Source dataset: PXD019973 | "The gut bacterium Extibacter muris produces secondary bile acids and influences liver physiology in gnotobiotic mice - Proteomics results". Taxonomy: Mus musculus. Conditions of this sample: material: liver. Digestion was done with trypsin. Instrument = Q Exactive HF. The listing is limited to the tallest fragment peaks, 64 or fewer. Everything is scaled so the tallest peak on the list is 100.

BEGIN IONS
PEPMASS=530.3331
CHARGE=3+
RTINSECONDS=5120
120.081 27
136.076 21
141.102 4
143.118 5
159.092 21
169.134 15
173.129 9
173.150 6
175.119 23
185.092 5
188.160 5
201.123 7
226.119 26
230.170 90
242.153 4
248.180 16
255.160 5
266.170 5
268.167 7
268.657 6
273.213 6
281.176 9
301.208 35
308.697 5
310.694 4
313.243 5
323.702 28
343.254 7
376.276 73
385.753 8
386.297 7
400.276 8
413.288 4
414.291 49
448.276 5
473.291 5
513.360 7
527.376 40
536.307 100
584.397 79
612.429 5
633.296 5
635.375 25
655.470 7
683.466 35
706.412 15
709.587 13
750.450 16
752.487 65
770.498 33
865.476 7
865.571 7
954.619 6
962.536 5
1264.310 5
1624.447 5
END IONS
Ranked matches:
1. [TMT6plex]-AILGVSLAVC[Carbamidomethyl]K[TMT6plex], secure
Calculated mass: 1587.9788 Da
Matched intensity: 66%
Backbone bonds with an ion: 10 of 10
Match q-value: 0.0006
Neutral mass: 1587.977 Da
Specificity: one end was not made by the enzyme
Order not shown by the fragments: none
Peak assignments: y_1 at 376.276 | y_2 at 536.307 | y_2(2+) at 268.657 | y_3 at 635.375 | y_4 at 706.412 | b_1 at 301.208 | b_2 at 414.291 | b_3 at 527.376 | b_4 at 584.397 | b_5 at 683.466 | b_6 at 770.498 | b_8 at 954.619 | b_6-H2O at 752.487 | b_7-H2O at 865.571 | a_1 at 273.213 | a_2 at 386.297 | a_5 at 655.470 | int(SL-CO) at 173.129 | int(SL) at 201.123 | intact tag at 230.170